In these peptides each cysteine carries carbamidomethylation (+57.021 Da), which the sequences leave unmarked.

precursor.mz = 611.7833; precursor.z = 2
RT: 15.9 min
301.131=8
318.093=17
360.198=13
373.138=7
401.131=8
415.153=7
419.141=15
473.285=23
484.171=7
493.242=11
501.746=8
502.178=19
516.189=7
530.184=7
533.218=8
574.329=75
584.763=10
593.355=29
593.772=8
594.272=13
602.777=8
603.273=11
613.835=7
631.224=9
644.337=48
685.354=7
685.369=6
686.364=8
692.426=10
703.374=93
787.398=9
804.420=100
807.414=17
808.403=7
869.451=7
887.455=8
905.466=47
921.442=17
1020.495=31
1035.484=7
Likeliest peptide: SDDTTETLNAR
Estimated confidence: 0.99
PTMs: none | Theoretical neutral mass: 1221.5473 Da | Explained intensity: 66% | Residues whose order the peaks leave open: S1-D2, N9-R11
Peak annotations: 318.093: b3, 360.198: y3, 401.131: b4-H2O, 419.141: b4, 473.285: y4, 501.746: y9-H2O 2+, 502.178: b5-H2O, 574.329: y5, 602.777: precursor-H2O 2+, 603.273: precursor-NH3 2+, 631.224: b6-H2O, 685.369: y6-H2O, 703.374: y6, 787.398: y7-NH3, 804.420: y7, 887.455: y8-H2O, 905.466: y8, 1020.495: y9

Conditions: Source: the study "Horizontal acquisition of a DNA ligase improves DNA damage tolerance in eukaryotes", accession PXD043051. Source organism: Adineta vaga. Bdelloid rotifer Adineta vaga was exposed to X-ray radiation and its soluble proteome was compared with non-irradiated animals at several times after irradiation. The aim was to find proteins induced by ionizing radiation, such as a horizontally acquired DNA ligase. Experimental condition: material: whole animal soluble protein extract. The peptides result from digestion with trypsin. The spectra were recorded on timsTOF Pro.